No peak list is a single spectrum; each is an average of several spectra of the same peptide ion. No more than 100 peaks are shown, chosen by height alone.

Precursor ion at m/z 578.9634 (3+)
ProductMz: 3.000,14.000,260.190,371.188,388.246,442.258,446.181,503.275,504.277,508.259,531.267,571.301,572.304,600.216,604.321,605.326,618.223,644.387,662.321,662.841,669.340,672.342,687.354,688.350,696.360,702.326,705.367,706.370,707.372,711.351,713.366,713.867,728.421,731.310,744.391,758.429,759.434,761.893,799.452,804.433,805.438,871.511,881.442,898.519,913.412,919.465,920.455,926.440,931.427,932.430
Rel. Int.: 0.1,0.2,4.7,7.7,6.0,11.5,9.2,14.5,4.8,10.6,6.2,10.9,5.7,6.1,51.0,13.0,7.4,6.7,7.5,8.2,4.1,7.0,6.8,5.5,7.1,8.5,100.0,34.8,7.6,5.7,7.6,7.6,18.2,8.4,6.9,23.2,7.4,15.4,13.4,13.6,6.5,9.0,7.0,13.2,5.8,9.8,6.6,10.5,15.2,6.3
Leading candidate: SIIQETGSDVTTDQLK
Estimated probability: 99%
Modified residues: none
Elemental formula: C72H123N19O30
Bond coverage: 10 of 15
Order taken from the database: S1-Q4, G7-S8, L15-K16
Peaks accounted for: 260.190 is y2, 388.246 is y3, 503.275 is y4, 604.321 is y5, 705.367 is y6, 804.433 is y7, 919.465 is y8, 442.258 is b4, 571.301 is b5, 672.342 is b6, 931.427 is b9, 687.354 is y6-H2O, 702.326 is y13-H2O++, 913.412 is b9-H2O, 371.188 is int IQE, 446.181 is int TTDQ, 504.277 is y4 M+1, 572.304 is b5 M+1, 605.326 is y5 M+1, 688.350 is y6-H2O M+1, 706.370 is y6 M+1, 707.372 is y6 M+2, 805.438 is y7 M+1, 920.455 is y8 M+1, 932.430 is b9 M+1

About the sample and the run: This sample is of Zea mays origin. Tandem mass spectra were obtained by CID.